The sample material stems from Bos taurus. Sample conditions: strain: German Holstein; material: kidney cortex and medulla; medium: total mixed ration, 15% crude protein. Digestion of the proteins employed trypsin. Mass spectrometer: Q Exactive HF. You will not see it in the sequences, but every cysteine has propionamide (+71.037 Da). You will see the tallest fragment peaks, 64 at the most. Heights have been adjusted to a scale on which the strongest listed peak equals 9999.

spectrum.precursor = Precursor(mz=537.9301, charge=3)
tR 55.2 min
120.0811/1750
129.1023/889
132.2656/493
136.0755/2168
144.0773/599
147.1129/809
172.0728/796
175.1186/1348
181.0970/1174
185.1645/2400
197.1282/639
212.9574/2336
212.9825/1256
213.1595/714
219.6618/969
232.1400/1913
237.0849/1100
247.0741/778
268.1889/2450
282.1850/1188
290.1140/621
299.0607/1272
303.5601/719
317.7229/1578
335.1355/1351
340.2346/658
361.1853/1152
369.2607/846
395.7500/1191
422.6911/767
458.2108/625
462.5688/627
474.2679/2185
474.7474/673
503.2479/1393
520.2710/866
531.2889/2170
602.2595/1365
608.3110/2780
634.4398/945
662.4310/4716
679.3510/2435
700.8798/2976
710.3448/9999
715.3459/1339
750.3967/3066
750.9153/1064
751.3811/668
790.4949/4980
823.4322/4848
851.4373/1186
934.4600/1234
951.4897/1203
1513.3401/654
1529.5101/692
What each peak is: 120.0811 is imm F, 136.0755 is imm Y, 144.0773 is a(2), 172.0728 is b(2), 175.1186 is y(1), 335.1355 is b(3), 474.7474 is y(9)++, 608.3110 is y(5), 679.3510 is y(6), 750.3967 is y(7), 851.4373 is y(8)
Potential peptides:
1. NGYELSPTAAANFTR: 99%
Theoretical neutral mass: 1610.7689 Da
Intensity explained: 20%
Backbone bonds with an ion: 8 of 14
Neutral mass: 1610.768 Da
Order taken from the database: N1-G2, E4-S6, A11-T14